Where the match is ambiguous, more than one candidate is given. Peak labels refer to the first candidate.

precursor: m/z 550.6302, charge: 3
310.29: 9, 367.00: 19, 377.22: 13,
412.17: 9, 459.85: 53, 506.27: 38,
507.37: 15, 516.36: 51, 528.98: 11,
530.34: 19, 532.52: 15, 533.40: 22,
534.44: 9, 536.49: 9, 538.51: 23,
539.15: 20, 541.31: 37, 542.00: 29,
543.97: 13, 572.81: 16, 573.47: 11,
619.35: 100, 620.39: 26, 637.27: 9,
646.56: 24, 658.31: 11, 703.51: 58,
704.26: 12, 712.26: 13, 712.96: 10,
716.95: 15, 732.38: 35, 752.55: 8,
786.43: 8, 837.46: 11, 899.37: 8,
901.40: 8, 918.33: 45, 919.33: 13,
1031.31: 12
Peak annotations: 310.29 y5++, 367.00 y6++ or b7++, 377.22 y3, 412.17 b4, 459.85 b9++, 506.27 y4, 507.37 y4 13C, 516.36 b10++, 538.51 y10++, 572.81 b11++, 619.35 y5, 620.39 y5 13C, 637.27 b12++, 703.51 y13-H2O++, 712.26 y13++, 732.38 y6, 752.55 b14++, 786.43 y7-NH3, 918.33 b9, 919.33 b9 13C
Best hit: LIANYGTNALIETEK (99%)
Calculated mass: 1648.8672 Da; Share of listed intensity explained: 65%; Cleavages seen: 8 of 14; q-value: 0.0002; Residues whose order the peaks leave open: A3-N4, G6-A9, T13-E14

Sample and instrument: Species listed for the study: Bathymodiolus thermophilus and Bathymodiolus azoricus. Sample details: material: gill tissue. Digested with trypsin. The fragment scans are low resolution (about ±0.5 m/z).